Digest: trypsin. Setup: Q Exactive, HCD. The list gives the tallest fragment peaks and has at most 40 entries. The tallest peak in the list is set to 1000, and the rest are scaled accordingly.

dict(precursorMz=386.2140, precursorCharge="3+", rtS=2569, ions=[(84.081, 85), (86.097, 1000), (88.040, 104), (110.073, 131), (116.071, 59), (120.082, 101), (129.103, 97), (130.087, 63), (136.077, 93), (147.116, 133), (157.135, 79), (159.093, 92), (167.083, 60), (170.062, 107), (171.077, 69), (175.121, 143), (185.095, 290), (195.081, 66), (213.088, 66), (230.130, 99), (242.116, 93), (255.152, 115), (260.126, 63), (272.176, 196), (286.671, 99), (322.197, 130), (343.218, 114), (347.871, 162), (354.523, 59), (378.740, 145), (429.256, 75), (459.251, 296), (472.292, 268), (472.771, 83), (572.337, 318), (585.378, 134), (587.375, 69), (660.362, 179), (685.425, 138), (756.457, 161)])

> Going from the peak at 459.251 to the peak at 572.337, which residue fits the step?
The step is 113.086; leucine or isoleucine (L/I) has residue mass 113.084 and matches it.

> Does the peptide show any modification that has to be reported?
No, none to report.

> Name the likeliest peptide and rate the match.
DPSTAILHFR (0.99)

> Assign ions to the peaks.
86.097 is Imm-L/I; 572.337 is y4+; 459.251 is y3+; 185.095 is a2+; 347.871 is y9+++; 756.457 is y6+; 378.740 is y6++; 175.121 is y1+; 685.425 is y5+; 110.073 is Imm-H; 343.218 is y5++; 88.040 is a1+; 120.082 is Imm-F; 230.130 is y3++; 286.671 is y4++; 242.116 is internal STA-H2O; 472.771 is y8++; 429.256 is y7++; 195.081 is b2-H2O+; 213.088 is b2+; 260.126 is internal STA